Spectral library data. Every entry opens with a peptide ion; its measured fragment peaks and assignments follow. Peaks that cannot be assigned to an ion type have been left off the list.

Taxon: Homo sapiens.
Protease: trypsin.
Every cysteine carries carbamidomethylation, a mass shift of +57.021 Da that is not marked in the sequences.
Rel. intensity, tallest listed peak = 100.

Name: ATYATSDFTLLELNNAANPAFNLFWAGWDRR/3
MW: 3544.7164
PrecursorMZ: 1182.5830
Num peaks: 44
318.143 30 b3-H2O+
336.156 28 b3+
407.191 35 b4+
490.232 23 b5-H2O+
508.238 22 b5+
577.265 16 b6-H2O+
595.271 8 b6+
660.833 11 y10++
710.304 18 b7+
818.411 31 y13++
839.364 7 b8-H2O+
857.375 16 b8+
875.430 8 y14++
875.937 11 y14++ 13C
940.407 12 b9-H2O+
946.467 13 y7+
958.422 9 b9+
1053.491 19 b10-H2O+
1071.504 14 b10+
1093.533 33 y8+
1184.586 23 b11+
1294.666 15 y22++
1295.621 8 b12-H2O+
1345.189 15 y23++
1467.725 10 y11+
1520.753 21 y12-H2O+
1686.314 7 b30++
1820.909 12 y15+
1891.936 14 y16+
2120.021 56 y18+
2233.113 63 y19+
2345.141 11 y20-NH3+
2362.147 89 y20+
2475.239 100 y21+
2836.452 51 y24+
2951.473 37 y25+
3038.506 68 y26+
3139.568 69 y27+
3192.568 9 y28-H2O+
3210.612 29 y28+
3354.634 34 b30-NH3+
3373.650 69 y29+
3456.676 8 y30-H2O+
3474.693 6 y30+
Confidence: confident

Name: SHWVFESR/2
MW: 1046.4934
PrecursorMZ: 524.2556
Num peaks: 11
262.153 17 y2+
411.177 19 b3+
480.735 10 y7++
510.249 10 b4+
515.258 6 parent-H2O++
515.747 16 parent-NH3++
538.267 41 y4+
619.321 7 y5-H2O+
637.331 66 y5+
805.415 9 y6-H2O+
823.416 100 y6+
Confidence: confident

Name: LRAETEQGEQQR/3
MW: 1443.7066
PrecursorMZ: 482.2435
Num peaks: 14
277.164 6 b5-H2O++
303.176 11 y2+
373.187 9 y6++
431.237 11 y3+
543.325 5 a5+
553.310 35 b5-H2O+
571.329 5 b5+
617.301 100 y5+
682.358 6 b6-H2O+
700.366 36 b6+
728.330 20 y6-NH3+
745.353 4 y6+
874.408 5 y7+
885.435 7 b8+
Confidence: confident